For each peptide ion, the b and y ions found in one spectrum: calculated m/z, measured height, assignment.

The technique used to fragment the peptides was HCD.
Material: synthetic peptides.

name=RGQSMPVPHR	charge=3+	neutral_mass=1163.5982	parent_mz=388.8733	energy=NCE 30
Peak ProductMz RelativeIntensity ion
1 175.119 27 y1
2 205.119 10 y3^2+
3 214.130 2 b2
4 215.114 2 b4^2+
5 280.634 3 b5^2+
6 303.180 2 y5^2+
7 312.178 8 y2
8 342.188 8 b3
9 409.231 100 y3
10 412.216 3 y7^2+
11 429.220 71 b4
12 476.245 2 y8^2+
13 508.299 6 y4
14 560.261 79 b5
15 605.352 56 y5
16 756.382 2 b7

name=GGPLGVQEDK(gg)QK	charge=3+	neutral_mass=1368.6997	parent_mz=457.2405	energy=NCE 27
Peak ProductMz RelativeIntensity ion
1 115.050 37 b2
2 147.113 22 y1
3 212.103 64 b3
4 259.158 3 y3^2+
5 275.171 17 y2
6 316.672 7 y4^2+
7 325.187 14 b4
8 382.208 19 b5
9 445.222 36 y6^2+
10 481.277 17 b6
11 494.757 21 y7^2+
12 517.309 42 y3
13 523.267 45 y8^2+
14 579.809 42 y9^2+
15 628.336 100 y10^2+
16 632.336 66 y4
17 761.379 94 y5
18 889.437 51 y6
19 988.506 4 y7
20 1045.527 17 y8
21 1158.611 3 y9

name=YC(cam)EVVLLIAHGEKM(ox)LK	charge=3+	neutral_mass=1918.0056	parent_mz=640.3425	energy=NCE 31
Peak ProductMz RelativeIntensity ion
1 147.113 14 y1
2 260.197 9 y2
3 324.101 61 b2
4 407.232 7 y3
5 429.729 10 y7^2+
6 453.144 32 b3
7 465.247 17 y8^2+
8 521.789 15 y9^2+
9 535.327 4 y4
10 552.212 10 b4
11 578.331 22 y10^2+
12 634.873 33 y11^2+
13 664.370 2 y5
14 684.408 64 y12^2+
15 721.391 24 y6
16 733.942 40 y13^2+
17 798.463 100 y14^2+
18 858.450 39 y7
19 877.449 2 b7
20 878.478 41 y15^2+
21 929.487 33 y8
22 1042.571 27 y9
23 1155.655 15 y10
24 1268.740 8 y11
25 1367.808 3 y12

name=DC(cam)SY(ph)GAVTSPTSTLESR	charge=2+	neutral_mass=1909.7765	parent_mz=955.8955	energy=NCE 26
Peak ProductMz RelativeIntensity ion
1 262.151 4 y2
2 276.065 8 b2
3 391.194 7 y3
4 504.278 8 y4
5 606.127 9 b4
6 692.357 8 y6
7 734.185 27 b6
8 818.367 8 y15^2+
9 833.254 24 b7
10 890.458 70 y8
11 934.301 11 b8
12 977.490 58 y9
13 1078.537 100 y10
14 1177.606 36 y11
15 1248.643 9 y12
16 1305.664 32 y13
17 1548.694 3 y14

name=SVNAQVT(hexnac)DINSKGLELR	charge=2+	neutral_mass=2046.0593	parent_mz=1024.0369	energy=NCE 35
Peak ProductMz RelativeIntensity ion
1 175.119 25 y1
2 187.108 43 b2
3 288.203 59 y2
4 301.151 92 b3
5 372.188 75 b4
6 417.246 21 y3
7 500.246 28 b5
8 530.330 12 y4
9 572.820 4 y10^2+
10 587.351 55 y5
11 599.315 13 b6
12 715.446 22 y6
13 802.478 32 y7
14 916.521 86 y8
15 1029.605 100 y9
16 1144.632 66 y10
17 1448.759 8 y11
18 1547.828 8 y12